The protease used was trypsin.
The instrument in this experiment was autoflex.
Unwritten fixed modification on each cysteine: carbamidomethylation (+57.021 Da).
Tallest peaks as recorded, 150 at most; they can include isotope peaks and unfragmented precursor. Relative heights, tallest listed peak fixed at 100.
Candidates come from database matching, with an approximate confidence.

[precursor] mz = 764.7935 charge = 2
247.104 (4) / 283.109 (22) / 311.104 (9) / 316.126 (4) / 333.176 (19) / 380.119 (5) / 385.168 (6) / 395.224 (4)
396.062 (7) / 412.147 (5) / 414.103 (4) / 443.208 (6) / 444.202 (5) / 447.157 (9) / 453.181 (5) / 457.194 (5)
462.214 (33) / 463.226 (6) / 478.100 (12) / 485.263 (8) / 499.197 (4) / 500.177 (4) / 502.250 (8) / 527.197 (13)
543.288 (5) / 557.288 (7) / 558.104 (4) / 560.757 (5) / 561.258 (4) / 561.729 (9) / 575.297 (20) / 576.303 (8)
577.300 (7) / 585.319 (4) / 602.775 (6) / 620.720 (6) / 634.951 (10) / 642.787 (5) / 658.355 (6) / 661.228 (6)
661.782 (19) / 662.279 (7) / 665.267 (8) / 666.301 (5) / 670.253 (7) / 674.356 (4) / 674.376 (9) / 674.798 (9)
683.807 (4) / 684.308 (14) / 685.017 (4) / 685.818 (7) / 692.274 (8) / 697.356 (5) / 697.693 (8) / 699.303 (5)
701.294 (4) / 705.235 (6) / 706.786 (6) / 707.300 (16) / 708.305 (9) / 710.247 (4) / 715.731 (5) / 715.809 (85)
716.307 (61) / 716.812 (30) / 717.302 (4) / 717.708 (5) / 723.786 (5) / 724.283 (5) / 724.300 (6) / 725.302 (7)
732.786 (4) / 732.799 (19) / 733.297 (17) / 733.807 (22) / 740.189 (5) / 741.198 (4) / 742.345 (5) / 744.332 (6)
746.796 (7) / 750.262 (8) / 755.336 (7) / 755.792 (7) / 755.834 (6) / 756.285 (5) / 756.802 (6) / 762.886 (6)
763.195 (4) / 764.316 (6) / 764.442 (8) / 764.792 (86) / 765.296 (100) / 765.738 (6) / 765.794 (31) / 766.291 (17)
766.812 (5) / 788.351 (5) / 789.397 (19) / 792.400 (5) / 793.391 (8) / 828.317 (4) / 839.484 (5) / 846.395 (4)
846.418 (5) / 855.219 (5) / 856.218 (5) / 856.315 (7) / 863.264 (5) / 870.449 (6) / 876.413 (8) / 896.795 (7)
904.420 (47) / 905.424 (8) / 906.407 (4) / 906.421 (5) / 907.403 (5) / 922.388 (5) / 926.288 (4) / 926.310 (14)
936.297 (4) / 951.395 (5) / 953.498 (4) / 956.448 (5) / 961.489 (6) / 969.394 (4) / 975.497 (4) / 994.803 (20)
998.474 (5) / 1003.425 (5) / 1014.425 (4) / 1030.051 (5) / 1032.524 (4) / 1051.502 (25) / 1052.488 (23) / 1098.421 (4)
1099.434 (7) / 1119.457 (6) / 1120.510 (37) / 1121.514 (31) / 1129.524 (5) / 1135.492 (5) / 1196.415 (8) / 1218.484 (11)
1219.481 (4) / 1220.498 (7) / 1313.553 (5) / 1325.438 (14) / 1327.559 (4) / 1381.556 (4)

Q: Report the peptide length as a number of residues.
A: It contains 12 residues.

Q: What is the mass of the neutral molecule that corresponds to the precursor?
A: The neutral mass is 1527.572 Da, from (m/z − 1.00728) × 2.

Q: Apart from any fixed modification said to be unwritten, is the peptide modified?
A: Yes. On the peptide: oxidation on M1 and phosphorylation on S3.

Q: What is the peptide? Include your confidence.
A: M(+15.99)YS(+79.97)FDDVLEEGK (confident)

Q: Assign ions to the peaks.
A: 247.104 = b2-CH4SO, 283.109 = a2, 311.104 = b2, 333.176 = y3, 380.119 = b3-H3PO4, 414.103 = b3-CH4SO, 443.208 = internal DDVL, 444.202 = y4-H2O, 462.214 = y4, 478.100 = b3, 527.197 = b4-H3PO4, 557.288 = y5-H2O, 560.757 = y10-H3PO4²⁺, 561.258 = y10-H3PO4²⁺ iso1, 575.297 = y5, 576.303 = y5 iso1, 674.376 = y6, 715.809 = precursor-H3PO4²⁺, 716.307 = precursor-H3PO4²⁺ iso1, 716.812 = precursor-H3PO4²⁺ iso2, 732.799 = precursor-CH4SO²⁺, 733.297 = precursor-CH4SO²⁺ iso1, 740.189 = b5, 741.198 = b5 iso1, 755.792 = precursor-H2O²⁺, 764.792 = precursor²⁺, 765.296 = precursor²⁺ iso1, 765.794 = precursor²⁺ iso2, 766.291 = precursor²⁺ iso3, 789.397 = y7, 855.219 = b6, 856.218 = b6 iso1, 856.315 = b7-H3PO4, 904.420 = y8, 905.424 = y8 iso1, 906.421 = y8 iso2, 969.394 = b8-H3PO4, 1051.502 = y9, 1098.421 = b9-H3PO4, 1120.510 = y10-H3PO4, 1121.514 = y10-H3PO4 iso1, 1196.415 = b9, 1218.484 = y10, 1219.481 = y10 iso1, 1325.438 = b10, 1381.556 = y11